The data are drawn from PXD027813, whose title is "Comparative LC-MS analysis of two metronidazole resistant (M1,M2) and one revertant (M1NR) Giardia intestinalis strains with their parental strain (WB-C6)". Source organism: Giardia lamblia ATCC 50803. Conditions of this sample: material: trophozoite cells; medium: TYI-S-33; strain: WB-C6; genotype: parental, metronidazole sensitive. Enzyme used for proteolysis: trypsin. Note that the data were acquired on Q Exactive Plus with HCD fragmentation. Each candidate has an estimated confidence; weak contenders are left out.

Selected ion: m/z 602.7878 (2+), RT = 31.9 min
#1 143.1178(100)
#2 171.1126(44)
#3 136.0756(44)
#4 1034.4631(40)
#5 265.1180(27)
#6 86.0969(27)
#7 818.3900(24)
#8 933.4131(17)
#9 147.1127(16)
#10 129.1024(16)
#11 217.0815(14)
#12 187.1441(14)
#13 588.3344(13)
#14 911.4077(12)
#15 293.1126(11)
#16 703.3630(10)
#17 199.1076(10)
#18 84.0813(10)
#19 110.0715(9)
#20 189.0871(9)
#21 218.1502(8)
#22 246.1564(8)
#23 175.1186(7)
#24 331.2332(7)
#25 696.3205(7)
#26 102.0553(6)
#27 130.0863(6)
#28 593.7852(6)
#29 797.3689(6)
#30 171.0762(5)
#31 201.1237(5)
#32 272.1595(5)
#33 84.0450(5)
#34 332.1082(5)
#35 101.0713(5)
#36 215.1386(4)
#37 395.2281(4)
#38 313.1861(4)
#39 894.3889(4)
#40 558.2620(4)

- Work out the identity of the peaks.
  147.1127 [y1], 218.1502 [y2], 331.2332 [y3], 588.3344 [y6], 703.3630 [y7], 818.3900 [y8], 933.4131 [y9], 1034.4631 [y10], 171.1126 [b2], 272.1595 [b3], 129.1024 [y1-H2O], 130.0863 [y1-NH3], 201.1237 [y2-NH3], 558.2620 [y11-H2O++], 143.1178 [a2], 593.7852 [prec-H2O++], 189.0871 [int. TD-CO], 217.0815 [int. TD], 332.1082 [int. TDD], 84.0450 [imm E-H2O], 84.0813 [imm K-NH3], 86.0969 [imm L/I], 102.0553 [imm E]

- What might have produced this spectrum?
  AVTDDDGAELAK
Est. probability: 99%

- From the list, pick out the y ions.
  y1, y2, y3, y6, y7, y8, y9 and y10.

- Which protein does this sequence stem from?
  Axoneme-associated protein GASP-180 (GL50803_0061565, A0A644EY22, Giardia intestinalis), residues 1153 to 1164; it is shared, with other genes numbering 1.